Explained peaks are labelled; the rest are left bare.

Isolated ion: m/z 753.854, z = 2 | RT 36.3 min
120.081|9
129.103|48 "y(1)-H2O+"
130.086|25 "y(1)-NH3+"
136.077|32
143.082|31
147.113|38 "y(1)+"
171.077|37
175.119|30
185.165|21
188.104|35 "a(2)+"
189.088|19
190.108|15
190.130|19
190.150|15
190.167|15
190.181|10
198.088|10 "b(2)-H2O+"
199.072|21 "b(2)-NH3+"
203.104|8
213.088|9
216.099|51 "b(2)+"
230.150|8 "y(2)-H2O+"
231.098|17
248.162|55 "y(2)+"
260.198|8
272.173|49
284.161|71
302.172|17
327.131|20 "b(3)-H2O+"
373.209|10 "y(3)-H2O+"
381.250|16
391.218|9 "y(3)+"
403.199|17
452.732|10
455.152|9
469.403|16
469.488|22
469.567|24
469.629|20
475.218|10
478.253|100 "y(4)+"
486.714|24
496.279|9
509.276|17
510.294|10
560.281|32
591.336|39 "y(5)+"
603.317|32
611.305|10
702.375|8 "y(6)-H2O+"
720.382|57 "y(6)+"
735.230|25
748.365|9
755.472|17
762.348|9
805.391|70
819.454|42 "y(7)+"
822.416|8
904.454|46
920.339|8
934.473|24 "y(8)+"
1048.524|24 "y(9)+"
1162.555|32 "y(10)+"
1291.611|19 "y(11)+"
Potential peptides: {"NTENNDVEISE[Methyl]TK": "90%"}
Theoretical neutral mass: 1505.6845 Da | Share of listed intensity explained: 43% | Backbone bonds with an ion: 11 of 12 | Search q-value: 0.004 | From protein: Telomere-associated protein RIF1 (RIF1, Q5UIP0) | Position in protein: 1751-1763 | Taxon: Homo sapiens

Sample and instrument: Species sampled: Homo sapiens. Sample details: strain: HEK293T; material: cells; genotype: SFB tag knock-in at endogenous RIF1 N-terminus; treatment: bait: SFB-RIF1; extract: chromatin fraction, tandem affinity purification. Enzyme used for proteolysis: trypsin. Run on Q Exactive HF, fragmented with HCD.